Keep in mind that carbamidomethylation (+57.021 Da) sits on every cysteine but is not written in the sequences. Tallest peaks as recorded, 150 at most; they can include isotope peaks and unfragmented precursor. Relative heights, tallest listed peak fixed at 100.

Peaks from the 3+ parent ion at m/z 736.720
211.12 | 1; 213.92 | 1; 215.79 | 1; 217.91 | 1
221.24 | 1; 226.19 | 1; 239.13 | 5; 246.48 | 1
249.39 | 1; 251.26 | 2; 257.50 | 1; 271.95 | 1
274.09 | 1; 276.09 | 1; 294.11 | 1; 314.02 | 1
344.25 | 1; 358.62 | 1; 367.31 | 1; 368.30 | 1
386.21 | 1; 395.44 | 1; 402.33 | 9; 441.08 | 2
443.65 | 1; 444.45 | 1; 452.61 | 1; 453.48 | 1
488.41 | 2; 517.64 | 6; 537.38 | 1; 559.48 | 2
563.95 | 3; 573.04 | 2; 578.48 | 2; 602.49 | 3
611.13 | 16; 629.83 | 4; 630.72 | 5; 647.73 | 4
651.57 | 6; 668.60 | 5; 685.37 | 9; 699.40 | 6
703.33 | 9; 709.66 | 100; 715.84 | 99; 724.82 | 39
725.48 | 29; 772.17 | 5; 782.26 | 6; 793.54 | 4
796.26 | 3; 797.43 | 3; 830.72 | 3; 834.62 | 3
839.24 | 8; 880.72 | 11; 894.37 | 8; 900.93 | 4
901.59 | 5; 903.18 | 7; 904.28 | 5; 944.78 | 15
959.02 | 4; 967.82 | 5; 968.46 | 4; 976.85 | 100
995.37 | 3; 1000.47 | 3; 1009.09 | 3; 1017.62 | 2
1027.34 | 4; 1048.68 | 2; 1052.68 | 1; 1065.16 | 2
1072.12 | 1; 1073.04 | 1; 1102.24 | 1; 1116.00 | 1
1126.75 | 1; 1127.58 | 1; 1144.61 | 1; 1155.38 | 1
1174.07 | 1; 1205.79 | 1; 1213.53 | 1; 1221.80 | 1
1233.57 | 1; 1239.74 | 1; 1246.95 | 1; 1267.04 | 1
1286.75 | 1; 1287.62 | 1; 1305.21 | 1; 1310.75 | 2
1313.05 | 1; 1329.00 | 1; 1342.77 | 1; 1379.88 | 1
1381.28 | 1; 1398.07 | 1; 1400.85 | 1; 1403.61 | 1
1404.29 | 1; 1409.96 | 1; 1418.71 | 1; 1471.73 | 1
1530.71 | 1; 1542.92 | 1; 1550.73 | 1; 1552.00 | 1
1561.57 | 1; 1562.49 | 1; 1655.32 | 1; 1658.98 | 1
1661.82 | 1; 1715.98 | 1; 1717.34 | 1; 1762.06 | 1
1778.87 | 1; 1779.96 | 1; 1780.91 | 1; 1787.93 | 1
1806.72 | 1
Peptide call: [Acetyl]-LTM[Oxidation]QNLNDRLASYLDKVR - 0.90
Share of listed intensity explained: 37%
Neutral mass: 2207.138 Da
Order taken from the database: R9-A11, K16-V17
Identified fragments:
| m/z | ion |
|---|---|
| 402.33 | y_3 |
| 517.64 | y_4 |
| 630.72 | y_5 |
| 793.54 | y_6 |
| 880.72 | y_7 |
| 441.08 | y_7(2+) |
| 611.13 | y_10(2+) |
| 668.60 | y_11(2+) |
| 725.48 | y_12(2+) |
| 782.26 | y_13(2+) |
| 839.24 | y_14(2+) |
| 903.18 | y_15(2+) |
| 976.85 | y_16(2+) |
| 1027.34 | y_17(2+) |
| 685.37 | y_17(3+) |
| 1017.62 | b_17(2+) |
| 894.37 | y_15-H2O(2+) |
| 967.82 | y_16-H2O(2+) |
| 563.95 | b_9-H2O(2+) |

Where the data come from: Sample: Homo sapiens. The sample: strain: MCF-7; material: cells; extract: immunoprecipitate, in-gel trypsin digest. Digestion was done with trypsin. Fragments were measured at unit resolution, so match them within 0.5 m/z.